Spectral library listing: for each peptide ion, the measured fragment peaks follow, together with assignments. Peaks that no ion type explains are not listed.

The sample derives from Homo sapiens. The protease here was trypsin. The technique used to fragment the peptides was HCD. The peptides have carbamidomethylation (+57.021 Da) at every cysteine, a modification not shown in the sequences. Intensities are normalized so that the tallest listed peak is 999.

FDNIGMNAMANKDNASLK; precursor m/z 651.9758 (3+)
	peak_mz: 104.053 I: 70 annotation: immonium M
	peak_mz: 120.081 I: 999 annotation: immonium F
	peak_mz: 129.102 I: 219 annotation: y1-H2O
	peak_mz: 130.086 I: 110 annotation: y1-NH3
	peak_mz: 147.113 I: 146 annotation: y1
	peak_mz: 158.092 I: 76 annotation: internal-NA-CO
	peak_mz: 186.087 I: 94 annotation: internal-NA
	peak_mz: 200.140 I: 103 annotation: internal-NI-CO
	peak_mz: 201.124 I: 188 annotation: y4-NH3²⁺
	peak_mz: 228.134 I: 59 annotation: internal-NI
	peak_mz: 230.077 I: 78 annotation: internal-DN
	peak_mz: 235.108 I: 147 annotation: a2
	peak_mz: 260.197 I: 78 annotation: y2
	peak_mz: 263.103 I: 226 annotation: b2
	peak_mz: 303.112 I: 75 annotation: internal-GMN
	peak_mz: 317.127 I: 56 annotation: internal-MNA
	peak_mz: 347.226 I: 32 annotation: y3
	peak_mz: 374.148 I: 57 annotation: internal-GMNA
	peak_mz: 377.146 I: 107 annotation: b3
	peak_mz: 418.265 I: 24 annotation: y4
	peak_mz: 532.311 I: 81 annotation: y5
	peak_mz: 647.335 I: 57 annotation: y6
	peak_mz: 889.468 I: 83 annotation: y8
	peak_mz: 960.513 I: 130 annotation: y9
	peak_mz: 1091.543 I: 57 annotation: y10
Confidence: almost certain, 99%